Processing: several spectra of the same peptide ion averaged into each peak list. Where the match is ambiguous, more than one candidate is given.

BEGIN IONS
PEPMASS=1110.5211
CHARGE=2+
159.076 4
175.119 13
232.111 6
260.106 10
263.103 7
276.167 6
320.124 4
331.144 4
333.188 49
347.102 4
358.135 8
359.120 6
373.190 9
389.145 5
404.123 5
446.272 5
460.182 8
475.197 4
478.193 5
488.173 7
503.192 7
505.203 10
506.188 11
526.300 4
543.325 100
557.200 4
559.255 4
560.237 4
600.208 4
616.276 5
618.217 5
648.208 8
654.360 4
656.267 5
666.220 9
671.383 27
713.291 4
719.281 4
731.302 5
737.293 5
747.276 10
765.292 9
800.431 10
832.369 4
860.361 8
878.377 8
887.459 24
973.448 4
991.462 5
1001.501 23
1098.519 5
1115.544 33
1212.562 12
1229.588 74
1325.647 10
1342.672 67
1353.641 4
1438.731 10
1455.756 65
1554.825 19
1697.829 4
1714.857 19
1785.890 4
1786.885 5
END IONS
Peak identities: [(159.076, "int(GT)"), (175.119, "y1"), (232.111, "int(C[+57.0215]V-CO)"), (260.106, "int(C[+57.0215]V)"), (263.103, "b2"), (276.167, "y2"), (320.124, "b3"), (331.144, "int(AC[+57.0215]V)"), (333.188, "y3"), (347.102, "int(N[+0.9840]AC[+57.0215])"), (359.120, "int(DGN[+0.9840]A)"), (373.190, "int(C[+57.0215]VL)"), (404.123, "int(GN[+0.9840]AC[+57.0215])"), (446.272, "y4"), (478.193, "a5"), (488.173, "b5-H2O"), (506.188, "b5"), (526.300, "y5-NH3"), (543.325, "y5"), (648.208, "b6-H2O"), (654.360, "y6-NH3"), (666.220, "b6"), (671.383, "y6"), (737.293, "a7"), (747.276, "b7-H2O"), (765.292, "b7"), (800.431, "y7"), (860.361, "b8-H2O"), (878.377, "b8"), (887.459, "y8"), (973.448, "b9-H2O"), (991.462, "b9"), (1001.501, "y9"), (1098.519, "y10-NH3"), (1115.544, "y10"), (1212.562, "y11-NH3"), (1229.588, "y11"), (1325.647, "y12-NH3"), (1342.672, "y12"), (1438.731, "y13-NH3"), (1455.756, "y13"), (1554.825, "y14"), (1697.829, "y15-NH3"), (1714.857, "y15"), (1785.890, "y16"), (1786.885, "y16 M+1")]
Plausible peptides:
  FDGN[+0.9840]AC[+57.0215]VLLNNNSEQPIGTR | confident, 99%
Chemical formula: C92H146N28O34S
Theoretical neutral mass: 2219.0277 Da
Protein: Large ribosomal subunit protein uL14 (rplN, P0ADY3)
Order not shown by the fragments: F1-D2

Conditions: The specimen is from Escherichia coli. Fragmentation method: HCD.